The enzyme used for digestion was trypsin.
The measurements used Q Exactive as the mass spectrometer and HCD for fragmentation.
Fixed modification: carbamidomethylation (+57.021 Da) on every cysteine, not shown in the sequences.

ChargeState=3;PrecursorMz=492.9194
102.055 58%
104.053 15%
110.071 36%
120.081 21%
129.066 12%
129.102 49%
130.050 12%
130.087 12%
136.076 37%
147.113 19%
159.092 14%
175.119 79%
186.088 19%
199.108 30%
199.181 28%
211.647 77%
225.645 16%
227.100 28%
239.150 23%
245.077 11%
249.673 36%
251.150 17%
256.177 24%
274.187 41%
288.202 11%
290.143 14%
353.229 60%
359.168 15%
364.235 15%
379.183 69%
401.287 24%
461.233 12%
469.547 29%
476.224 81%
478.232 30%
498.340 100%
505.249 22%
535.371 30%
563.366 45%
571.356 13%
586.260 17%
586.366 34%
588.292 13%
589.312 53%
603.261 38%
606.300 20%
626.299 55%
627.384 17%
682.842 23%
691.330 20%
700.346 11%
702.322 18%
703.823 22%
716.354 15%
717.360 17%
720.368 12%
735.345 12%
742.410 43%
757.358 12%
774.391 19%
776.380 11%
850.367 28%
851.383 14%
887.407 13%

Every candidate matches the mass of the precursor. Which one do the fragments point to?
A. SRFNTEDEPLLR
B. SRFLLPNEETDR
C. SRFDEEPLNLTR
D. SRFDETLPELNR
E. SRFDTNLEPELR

Answer: A

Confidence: near certain, 99%
Peak identities: 102.055 Imm-E | 120.081 Imm-F | 175.119 y1+ | 249.673 y4++ | 288.202 y2+ | 359.168 b6-H2O++ | 401.287 y3+ | 498.340 y4+ | 505.249 b4+ | 588.292 b5-H2O+ | 606.300 b5+ | 627.384 y5+ | 735.345 b6+ | 742.410 y6+ | 850.367 b7+
Probably mixed in: KSEEEVGQIWDR [z=3] - 290.143 y2+ | 476.224 y3+ | 589.312 y4+ | 603.261 b5+ | 774.391 y6+ | 887.407 b8+